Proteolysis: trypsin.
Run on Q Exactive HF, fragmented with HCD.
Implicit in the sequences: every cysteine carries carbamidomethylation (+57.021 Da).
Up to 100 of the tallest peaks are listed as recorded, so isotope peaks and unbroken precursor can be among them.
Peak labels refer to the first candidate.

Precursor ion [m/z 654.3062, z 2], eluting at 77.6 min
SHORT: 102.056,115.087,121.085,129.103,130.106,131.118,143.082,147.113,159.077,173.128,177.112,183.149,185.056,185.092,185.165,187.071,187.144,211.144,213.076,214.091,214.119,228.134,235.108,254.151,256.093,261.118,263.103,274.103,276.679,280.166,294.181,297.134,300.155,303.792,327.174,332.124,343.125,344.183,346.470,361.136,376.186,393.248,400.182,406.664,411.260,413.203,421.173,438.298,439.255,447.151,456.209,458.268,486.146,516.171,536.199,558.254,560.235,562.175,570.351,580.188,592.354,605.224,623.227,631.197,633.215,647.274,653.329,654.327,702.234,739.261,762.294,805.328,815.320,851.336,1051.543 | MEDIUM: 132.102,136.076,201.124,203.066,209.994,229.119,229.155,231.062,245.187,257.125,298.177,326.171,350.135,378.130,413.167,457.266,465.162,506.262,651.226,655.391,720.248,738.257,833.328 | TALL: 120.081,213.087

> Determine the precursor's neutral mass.
Neutral mass = 2 × (m/z − 1.00728) = 1306.598 Da.

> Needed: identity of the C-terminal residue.
That is leucine or isoleucine (L/I).

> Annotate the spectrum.
132.102,y1 +L
245.187,y2 +I
457.266,y4 +PD
570.351,y5 +L
231.062,b2 +DD
378.130,b3 +F
465.162,b4 +S
580.188,b5 +D
651.226,b6 +A
738.257,b7 +S
851.336,b8 +L
439.255,y4-H2O
447.151,b4-H2O
562.175,b5-H2O
633.215,b6-H2O
720.248,b7-H2O
833.328,b8-H2O
203.066,a2
350.135,a3
623.227,a6
256.093,internal SDA-H2O
274.103,internal SDA
280.166,internal SLP-H2O
298.177,internal SLP
326.171,internal LPD
361.136,internal SDAS
413.203,internal SLPD
421.173,internal FSDA
120.081,immonium F
121.085,immonium F M+1
327.174,internal LPD M+1
458.268,y4 M+1
739.261,b7 M+1

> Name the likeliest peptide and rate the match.
DDFSDASLPDIL, 99%

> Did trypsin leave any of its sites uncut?
No.

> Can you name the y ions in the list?
y1, y2, y4 and y5.